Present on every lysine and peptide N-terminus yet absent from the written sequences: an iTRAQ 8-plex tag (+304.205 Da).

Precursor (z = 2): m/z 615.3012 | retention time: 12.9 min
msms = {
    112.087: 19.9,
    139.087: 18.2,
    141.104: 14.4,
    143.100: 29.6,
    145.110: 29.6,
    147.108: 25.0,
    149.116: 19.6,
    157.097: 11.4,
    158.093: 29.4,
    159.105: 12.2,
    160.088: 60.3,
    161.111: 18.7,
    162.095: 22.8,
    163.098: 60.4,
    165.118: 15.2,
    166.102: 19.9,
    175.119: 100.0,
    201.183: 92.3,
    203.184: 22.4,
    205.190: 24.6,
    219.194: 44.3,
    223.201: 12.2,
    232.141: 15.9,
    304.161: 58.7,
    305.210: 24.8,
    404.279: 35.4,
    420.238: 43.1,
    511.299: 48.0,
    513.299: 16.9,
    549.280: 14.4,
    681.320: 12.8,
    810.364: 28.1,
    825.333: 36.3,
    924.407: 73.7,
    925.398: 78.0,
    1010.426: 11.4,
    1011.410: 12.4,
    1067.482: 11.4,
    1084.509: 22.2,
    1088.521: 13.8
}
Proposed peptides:
- DEFTEER - 0.99
Molecular formula: C45[13C]7H80N13[15N]O20
Mass error: -0.0 ppm
Intensity explained: 26%
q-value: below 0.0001
Neutral mass: 1228.588 Da
Peak annotations:
175.119 y1
304.161 y2
420.238 b1
158.093 y1-NH3
810.364 y6
305.210 tag ion
112.087 imm. R-NH3
549.280 b2
681.320 y5

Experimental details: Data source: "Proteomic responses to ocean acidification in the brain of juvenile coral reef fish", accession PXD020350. This sample is of Acanthochromis polyacanthus origin. Peptides were produced with trypsin as the protease. Measured on Q Exactive HF.